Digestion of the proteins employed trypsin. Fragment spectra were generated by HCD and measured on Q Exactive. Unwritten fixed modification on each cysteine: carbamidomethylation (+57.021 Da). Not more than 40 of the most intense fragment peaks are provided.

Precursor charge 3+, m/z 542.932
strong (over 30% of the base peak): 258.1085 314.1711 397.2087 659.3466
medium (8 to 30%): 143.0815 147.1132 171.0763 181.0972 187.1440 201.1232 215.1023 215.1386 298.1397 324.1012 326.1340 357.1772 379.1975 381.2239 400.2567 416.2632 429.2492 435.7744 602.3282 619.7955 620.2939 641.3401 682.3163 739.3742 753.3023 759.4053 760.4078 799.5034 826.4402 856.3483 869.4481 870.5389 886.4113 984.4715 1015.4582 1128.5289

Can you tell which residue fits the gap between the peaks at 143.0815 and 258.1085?
A residue mass of 115.0269, that of aspartate (D), matches the observed gap of 115.0270.

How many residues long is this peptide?
A total of 14 residues.

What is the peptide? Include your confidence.
AADLQLEM(ox)TQEPHK (0.99)

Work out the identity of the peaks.
143.0815 -> b2, 147.1132 -> y1, 258.1085 -> b3, 357.1772 -> internal DLQ, 381.2239 -> y3, 619.7955 -> y10-H2O^2, 620.2939 -> y10-NH3^2, 739.3742 -> y6, 886.4113 -> y7, 1015.4582 -> y8, 1128.5289 -> y9

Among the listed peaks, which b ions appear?
b2 and b3.

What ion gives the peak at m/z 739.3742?
That peak, m/z 739.3742, is y6: the last 6 residues (TQEPHK), charge 1+.